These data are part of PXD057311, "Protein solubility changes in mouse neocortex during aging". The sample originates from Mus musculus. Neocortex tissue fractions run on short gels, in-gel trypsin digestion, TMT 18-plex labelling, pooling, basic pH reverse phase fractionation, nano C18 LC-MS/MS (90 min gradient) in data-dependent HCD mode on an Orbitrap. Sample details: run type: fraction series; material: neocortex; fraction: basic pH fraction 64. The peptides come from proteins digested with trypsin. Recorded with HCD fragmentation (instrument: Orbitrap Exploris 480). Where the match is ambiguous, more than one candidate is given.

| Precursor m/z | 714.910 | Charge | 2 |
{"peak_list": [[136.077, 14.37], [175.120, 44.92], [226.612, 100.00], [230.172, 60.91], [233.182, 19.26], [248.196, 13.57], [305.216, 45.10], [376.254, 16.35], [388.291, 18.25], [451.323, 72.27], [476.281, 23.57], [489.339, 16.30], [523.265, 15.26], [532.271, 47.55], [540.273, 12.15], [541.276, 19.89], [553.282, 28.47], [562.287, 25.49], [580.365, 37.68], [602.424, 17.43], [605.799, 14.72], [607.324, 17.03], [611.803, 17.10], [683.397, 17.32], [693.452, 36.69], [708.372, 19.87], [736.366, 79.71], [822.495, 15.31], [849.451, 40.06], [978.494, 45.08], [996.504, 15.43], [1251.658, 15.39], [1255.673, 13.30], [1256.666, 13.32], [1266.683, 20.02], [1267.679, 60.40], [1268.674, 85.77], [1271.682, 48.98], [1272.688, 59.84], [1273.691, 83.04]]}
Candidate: [TMTpro]-GNMELEK[TMTpro] 99%
Modified residues: a TMTpro tag on the N-terminus and a TMTpro tag on K7 | Elemental formula: C49[13C]14H107N11[15N]4O19S | Calculated monoisotopic mass: 1427.7939 Da | Matched intensity: 32% | Cleavages seen: 5 of 6 | Residues the ladder does not order: G1-N2
Assigned peaks: whole tag 305.216; y1 451.323; b2 476.281; y2 580.365; b3 607.324; y3 693.452; a4 708.372; b4 736.366; y4 822.495; b5 849.451; b6 978.494